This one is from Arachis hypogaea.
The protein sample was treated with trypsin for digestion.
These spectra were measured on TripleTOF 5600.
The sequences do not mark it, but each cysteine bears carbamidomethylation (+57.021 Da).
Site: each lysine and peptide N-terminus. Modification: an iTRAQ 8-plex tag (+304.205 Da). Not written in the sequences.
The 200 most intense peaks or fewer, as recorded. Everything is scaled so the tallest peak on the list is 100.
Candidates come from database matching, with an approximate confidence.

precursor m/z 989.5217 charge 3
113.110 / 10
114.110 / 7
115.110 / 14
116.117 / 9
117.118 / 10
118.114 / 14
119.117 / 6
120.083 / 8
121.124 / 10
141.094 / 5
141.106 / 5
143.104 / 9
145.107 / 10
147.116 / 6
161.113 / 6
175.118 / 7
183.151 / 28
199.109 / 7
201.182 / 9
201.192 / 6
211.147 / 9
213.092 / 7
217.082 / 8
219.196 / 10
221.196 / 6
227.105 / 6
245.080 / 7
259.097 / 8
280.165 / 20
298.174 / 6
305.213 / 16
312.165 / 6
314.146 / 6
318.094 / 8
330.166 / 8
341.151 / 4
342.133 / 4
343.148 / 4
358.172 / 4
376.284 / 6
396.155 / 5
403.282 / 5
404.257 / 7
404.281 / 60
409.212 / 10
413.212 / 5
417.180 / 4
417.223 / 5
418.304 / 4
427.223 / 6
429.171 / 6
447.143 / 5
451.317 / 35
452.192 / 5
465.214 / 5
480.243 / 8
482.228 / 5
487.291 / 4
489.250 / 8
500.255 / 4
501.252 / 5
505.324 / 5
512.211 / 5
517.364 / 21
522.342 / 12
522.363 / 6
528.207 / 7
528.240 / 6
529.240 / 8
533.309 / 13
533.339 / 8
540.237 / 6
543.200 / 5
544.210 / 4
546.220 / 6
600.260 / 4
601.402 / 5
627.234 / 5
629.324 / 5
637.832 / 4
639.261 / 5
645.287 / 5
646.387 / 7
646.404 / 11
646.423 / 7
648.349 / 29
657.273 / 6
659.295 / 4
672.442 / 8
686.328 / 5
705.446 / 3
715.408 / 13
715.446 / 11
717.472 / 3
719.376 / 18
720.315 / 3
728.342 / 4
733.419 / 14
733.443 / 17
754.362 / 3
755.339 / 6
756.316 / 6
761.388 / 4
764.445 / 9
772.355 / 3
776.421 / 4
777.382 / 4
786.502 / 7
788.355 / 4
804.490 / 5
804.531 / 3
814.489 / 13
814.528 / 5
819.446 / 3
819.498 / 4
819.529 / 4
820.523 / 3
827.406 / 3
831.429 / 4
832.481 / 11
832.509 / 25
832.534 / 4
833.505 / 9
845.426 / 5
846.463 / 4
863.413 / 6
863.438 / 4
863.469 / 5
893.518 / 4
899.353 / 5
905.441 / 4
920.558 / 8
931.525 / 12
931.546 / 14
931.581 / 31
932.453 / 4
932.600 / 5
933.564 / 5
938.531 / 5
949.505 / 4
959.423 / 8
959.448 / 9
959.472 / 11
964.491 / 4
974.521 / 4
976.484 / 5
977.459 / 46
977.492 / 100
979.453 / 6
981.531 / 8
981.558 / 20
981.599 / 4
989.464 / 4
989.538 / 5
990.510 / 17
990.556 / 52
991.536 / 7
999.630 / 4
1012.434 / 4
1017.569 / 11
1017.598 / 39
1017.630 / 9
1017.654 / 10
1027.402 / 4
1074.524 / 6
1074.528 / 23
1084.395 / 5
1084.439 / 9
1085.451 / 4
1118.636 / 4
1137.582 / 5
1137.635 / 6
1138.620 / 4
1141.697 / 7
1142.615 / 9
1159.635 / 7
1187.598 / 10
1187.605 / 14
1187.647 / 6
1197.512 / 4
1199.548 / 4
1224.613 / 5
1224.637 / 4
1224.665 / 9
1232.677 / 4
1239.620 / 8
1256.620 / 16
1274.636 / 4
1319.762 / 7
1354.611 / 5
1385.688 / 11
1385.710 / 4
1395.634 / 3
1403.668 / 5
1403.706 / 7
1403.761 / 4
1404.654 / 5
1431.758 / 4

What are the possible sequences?
VEN(deam)AGSNPISEILLSFPENQAK
Probability correct: 98%
Lower-ranked matches: none

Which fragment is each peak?
113.11: tag reporter, 114.11: tag reporter, 115.11: tag reporter, 116.12: tag reporter, 117.12: tag reporter, 118.11: tag reporter, 119.12: tag reporter, 280.17: int. PIS-H2O, 298.17: int. PIS, 305.21: whole tag, 314.15: int. NQA, 330.17: int. ISE, 376.28: a(1), 404.28: b(1), 451.32: y(1), 505.32: a(2), 522.36: y(2), 540.24: int. PENQA, 648.35: b(3), 719.38: b(4), 764.45: y(4), 776.42: b(5), 845.43: b(6)-H2O, 863.44: b(6), 938.53: y(14)-NH3++, 959.47: b(7)-H2O, 977.49: b(7), 989.54: precursor+++, 1074.53: b(8), 1137.64: y(7), 1187.61: b(9), 1224.67: y(8), 1256.62: b(10)-H2O, 1274.64: b(10), 1385.69: b(11)-H2O, 1403.71: b(11)

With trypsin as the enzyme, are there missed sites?
None.

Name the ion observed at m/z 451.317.
The signal at m/z 451.317 corresponds to y(1), namely the last residue (K), charge 1+.

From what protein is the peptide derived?
Dolichyl-diphosphooligosaccharide--protein glycosyltransferase subunit 1 (Ahy_A07g034914, A0A445CDB6), residues 51 to 72 (other genes whose proteins hold it: 1).

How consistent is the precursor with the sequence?
We calculate m/z 989.5359, so the error is -14.3 ppm.